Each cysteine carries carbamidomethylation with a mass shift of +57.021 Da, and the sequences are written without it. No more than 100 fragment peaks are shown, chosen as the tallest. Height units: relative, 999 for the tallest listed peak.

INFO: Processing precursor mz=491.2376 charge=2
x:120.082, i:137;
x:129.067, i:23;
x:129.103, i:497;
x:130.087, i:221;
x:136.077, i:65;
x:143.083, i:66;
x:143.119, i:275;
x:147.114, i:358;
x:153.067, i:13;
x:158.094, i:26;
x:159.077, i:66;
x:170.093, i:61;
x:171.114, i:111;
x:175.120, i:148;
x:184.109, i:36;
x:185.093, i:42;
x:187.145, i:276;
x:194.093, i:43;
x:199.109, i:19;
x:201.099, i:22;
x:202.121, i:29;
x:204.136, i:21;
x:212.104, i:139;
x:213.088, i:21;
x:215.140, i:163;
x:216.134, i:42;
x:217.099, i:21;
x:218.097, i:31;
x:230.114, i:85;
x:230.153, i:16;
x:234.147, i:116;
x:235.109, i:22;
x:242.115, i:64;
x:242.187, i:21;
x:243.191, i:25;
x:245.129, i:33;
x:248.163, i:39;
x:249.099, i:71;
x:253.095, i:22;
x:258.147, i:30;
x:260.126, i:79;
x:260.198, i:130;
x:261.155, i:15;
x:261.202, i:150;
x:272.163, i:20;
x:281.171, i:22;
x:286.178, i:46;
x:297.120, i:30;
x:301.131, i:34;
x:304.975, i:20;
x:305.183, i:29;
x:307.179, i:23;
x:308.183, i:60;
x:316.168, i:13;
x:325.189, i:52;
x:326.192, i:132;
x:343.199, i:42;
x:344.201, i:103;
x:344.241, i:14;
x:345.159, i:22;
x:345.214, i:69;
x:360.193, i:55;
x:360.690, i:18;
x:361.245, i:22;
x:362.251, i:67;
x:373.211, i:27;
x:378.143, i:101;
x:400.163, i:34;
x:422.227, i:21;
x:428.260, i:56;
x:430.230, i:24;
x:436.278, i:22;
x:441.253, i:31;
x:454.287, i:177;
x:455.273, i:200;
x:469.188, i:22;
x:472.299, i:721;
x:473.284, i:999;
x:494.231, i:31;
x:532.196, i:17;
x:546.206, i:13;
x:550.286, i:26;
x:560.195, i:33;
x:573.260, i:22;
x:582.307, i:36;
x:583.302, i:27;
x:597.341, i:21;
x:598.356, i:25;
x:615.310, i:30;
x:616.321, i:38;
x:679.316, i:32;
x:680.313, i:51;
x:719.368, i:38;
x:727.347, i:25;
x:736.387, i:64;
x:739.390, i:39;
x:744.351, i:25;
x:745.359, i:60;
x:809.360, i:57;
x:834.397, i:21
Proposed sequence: FDHCFKK - probable, 90%
Mods: only the fixed ones
Elemental formula: C45H64N12O11S
Calculated monoisotopic mass: 980.4538 Da
Precursor error: +6.9 ppm
Explained intensity: 18%
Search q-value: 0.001
Observed mass: 980.461 Da
Fragment ions:
120.082	immonium F
129.103	y1-H2O+
130.087	y1-NH3+
147.114	y1+
235.109	a2+
360.193	y5++
400.163	b3+
532.196	a4+
560.195	b4+
582.307	y4+
719.368	y5+
834.397	y6+

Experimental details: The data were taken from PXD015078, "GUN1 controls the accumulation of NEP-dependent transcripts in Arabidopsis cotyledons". The biological source of the sample is Arabidopsis thaliana. The sample: strain: Col-0; genotype: wild type; material: seedlings (cotyledons); treatment: lincomycin; time: 6 days after sowing; extract: soluble protein fraction. Cleavage enzyme: trypsin. For these measurements the instrument was Q Exactive.